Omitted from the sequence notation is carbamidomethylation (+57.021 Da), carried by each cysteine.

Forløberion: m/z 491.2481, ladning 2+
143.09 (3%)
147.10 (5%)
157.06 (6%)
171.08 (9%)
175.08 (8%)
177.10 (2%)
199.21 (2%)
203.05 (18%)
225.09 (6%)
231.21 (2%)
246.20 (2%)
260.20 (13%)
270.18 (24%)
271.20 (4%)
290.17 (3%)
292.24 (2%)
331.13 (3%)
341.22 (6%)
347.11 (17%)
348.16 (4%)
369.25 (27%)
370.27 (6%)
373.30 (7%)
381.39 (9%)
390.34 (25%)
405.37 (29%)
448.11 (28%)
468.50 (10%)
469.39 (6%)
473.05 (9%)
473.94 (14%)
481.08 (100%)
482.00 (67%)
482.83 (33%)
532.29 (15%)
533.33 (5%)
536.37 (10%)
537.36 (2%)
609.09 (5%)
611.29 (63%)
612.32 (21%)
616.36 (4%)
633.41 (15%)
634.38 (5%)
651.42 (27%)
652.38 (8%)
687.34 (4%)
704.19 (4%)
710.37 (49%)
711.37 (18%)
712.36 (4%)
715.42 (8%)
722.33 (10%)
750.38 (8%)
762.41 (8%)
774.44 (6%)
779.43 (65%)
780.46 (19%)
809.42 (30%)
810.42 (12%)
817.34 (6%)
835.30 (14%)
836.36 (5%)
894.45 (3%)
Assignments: y1 +K (147.10) | y2 +L (260.20) | y3 +I (373.30) | y4 +Y (536.37) | y5 +D (651.42) | y6 +Q (779.43) | y6++ (390.34) | y7 +D (894.45) | b2 +SD (203.05) | b3 +Q (331.13) | b5 +DY (609.09) | b6 +I (722.33) | b7 +L (835.30) | y5-H2O (633.41) | y6-NH3 (762.41) | y6-H2O++ (381.39) | b6-H2O (704.19) | b7-H2O (817.34) | a2 (175.08) | y4 isotope (537.36) | y5 isotope (652.38) | y6 isotope (780.46) | b7 isotope (836.36)
Likeliest peptide: SDQDYILK - 95%
Modified residues: none; Theoretical neutral mass: 980.4815 Da; Intensity explained: 30%; Bond coverage: 7 of 7; Neutral mass: 980.482 Da; Order not shown by the fragments: none

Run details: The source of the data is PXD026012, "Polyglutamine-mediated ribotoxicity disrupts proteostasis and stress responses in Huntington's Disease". The study covers Homo sapiens and Mus musculus. Experimental condition: method: CID, ion trap MS/MS peak list (MaxQuant). The protease used was trypsin. Fragment tolerance: 0.5 m/z.